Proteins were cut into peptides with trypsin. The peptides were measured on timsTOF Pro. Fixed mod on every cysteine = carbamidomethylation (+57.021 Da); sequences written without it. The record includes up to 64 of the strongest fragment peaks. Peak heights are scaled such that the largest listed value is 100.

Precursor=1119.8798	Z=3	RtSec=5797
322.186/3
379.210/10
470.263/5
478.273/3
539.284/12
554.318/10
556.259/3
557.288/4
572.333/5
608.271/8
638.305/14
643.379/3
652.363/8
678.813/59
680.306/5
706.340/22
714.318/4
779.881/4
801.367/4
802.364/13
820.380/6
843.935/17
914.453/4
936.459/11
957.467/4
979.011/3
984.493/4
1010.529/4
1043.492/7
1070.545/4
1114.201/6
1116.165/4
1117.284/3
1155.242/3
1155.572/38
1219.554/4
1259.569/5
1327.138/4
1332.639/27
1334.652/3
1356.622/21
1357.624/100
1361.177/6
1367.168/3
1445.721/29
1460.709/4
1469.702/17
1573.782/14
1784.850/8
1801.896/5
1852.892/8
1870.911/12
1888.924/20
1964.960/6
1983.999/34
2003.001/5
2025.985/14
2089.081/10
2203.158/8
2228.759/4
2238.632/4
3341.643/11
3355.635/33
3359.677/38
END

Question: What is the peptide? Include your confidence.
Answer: ISNYEVNGDQVILQIDSIPSEELYCVGFR
Probability correct: 99%
Alternatives: none found

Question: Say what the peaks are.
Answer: {"y2": 322.19, "y3": 379.21, "y4": 478.27, "y5": 638.31, "y6": 801.37, "y7": 914.45, "y8": 1043.49, "y10": 1259.57, "y11": 1356.62, "y11 2+": 678.81, "y12": 1469.70, "y15": 1784.85, "y17": 2025.99, "b6": 706.34, "b7": 820.38, "b11": 1219.55, "b12": 1332.64, "b13": 1445.72, "b14": 1573.78, "b16": 1801.90, "b17": 1888.92, "y24-H2O 2+": 1367.17, "b7-H2O": 802.36, "b17-H2O": 1870.91, "b18-H2O": 1984.00, "precursor-NH3 3+": 1114.20, "internal PSEEL": 556.26}

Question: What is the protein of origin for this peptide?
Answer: Complement C5-like (LOC113080102, A0A6P6NJ04, Carassius auratus), residues 1459 to 1487.